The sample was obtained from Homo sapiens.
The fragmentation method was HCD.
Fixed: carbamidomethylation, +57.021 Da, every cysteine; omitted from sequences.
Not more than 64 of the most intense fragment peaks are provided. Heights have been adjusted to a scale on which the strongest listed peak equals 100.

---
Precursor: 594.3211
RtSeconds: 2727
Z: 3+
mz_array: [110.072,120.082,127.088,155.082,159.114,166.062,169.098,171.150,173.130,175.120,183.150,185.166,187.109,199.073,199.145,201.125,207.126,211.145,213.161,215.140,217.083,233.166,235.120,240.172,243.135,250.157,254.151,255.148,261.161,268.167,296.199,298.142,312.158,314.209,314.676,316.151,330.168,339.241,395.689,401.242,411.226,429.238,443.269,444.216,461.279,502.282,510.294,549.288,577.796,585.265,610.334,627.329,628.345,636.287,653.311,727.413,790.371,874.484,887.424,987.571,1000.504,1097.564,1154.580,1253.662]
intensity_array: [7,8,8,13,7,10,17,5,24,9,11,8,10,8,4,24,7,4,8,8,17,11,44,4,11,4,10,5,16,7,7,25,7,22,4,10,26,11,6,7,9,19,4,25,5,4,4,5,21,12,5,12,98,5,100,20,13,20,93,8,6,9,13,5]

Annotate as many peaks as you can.
immonium H = 110.07; int GP-CO = 127.09; int GP = 155.08; a2 = 159.11; b2-H2O = 169.10; int VV-CO = 171.15; y1 = 175.12; int PL-CO = 183.15; int LV-CO = 185.17; b2 = 187.11; int SE-H2O = 199.07; int VV = 199.15; int PH-CO = 207.13; int PL = 211.15; int LV = 213.16; int EL-CO = 215.14; int SE = 217.08; int PH = 235.12; int EL = 243.14; int VGP = 254.15; int GPL = 268.17; b3-H2O = 298.14; int SEL-H2O = 312.16; b3 = 316.15; int SEL = 330.17; y6²⁺ = 395.69; a4 = 401.24; b4-H2O = 411.23; b4 = 429.24; y7²⁺ = 444.22; b5-H2O = 510.29; y9²⁺ = 549.29; y10²⁺ = 577.80; y11²⁺ = 627.33; y5-NH3 = 636.29; y5 = 653.31; y6 = 790.37; y7 = 887.42; y8 = 1000.50; y9 = 1097.56; y10 = 1154.58; y11 = 1253.66

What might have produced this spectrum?
VSELVVGPLPHPSYMR (firm)

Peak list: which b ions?
b2, b3 and b4.

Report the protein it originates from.
Amine oxidase [copper-containing] 2 (AOC2, O75106), residues 134 to 149 (other genes whose proteins hold it: 1).

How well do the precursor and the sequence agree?
From the calculated m/z, 594.3187, an error of +4.1 ppm follows.

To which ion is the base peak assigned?
m/z 653.311 is labelled y5, which refers to the last 5 residues (PSYMR), charge 1+.